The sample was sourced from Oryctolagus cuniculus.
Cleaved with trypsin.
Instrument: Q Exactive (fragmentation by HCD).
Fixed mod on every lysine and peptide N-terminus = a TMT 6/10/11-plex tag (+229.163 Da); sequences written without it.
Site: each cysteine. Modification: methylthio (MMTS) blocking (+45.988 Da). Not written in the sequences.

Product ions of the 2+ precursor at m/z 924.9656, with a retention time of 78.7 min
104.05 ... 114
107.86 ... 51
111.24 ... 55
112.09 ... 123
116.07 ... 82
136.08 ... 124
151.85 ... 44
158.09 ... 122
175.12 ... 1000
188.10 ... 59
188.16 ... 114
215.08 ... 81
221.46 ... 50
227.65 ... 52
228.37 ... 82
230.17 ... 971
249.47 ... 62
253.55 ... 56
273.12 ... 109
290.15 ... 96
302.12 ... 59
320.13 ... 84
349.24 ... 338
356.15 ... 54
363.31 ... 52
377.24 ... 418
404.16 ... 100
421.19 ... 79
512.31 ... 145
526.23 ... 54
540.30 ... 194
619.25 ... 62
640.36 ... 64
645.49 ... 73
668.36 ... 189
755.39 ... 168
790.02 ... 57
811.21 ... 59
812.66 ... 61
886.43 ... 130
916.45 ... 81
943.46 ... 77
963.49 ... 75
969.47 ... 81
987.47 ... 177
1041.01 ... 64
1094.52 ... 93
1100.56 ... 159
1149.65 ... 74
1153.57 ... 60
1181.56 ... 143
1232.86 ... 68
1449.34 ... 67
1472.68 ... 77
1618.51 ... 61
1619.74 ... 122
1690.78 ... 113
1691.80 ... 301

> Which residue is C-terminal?
R, that is, arginine.

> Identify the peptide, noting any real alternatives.
FYQSMTLLNTMDR, near certain

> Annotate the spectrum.
imm(M) 104.05, imm(R-NH3) 112.09, imm(Y) 136.08, y1-NH3 158.09, y1 175.12, intact tag 230.17, y2-NH3 273.12, y2 290.15, internal SMT-H2O 302.12, internal SMT 320.13, a1 349.24, b1 377.24, y3-NH3 404.16, y3 421.19, a2 512.31, b2 540.30, y5-NH3 619.25, a3 640.36, b3 668.36, b4 755.39, b5 886.43, precursor-NH3^2+ 916.45, y8 963.49, b6-H2O 969.47, b6 987.47, b7 1100.56, y10 1181.56, y12 1472.68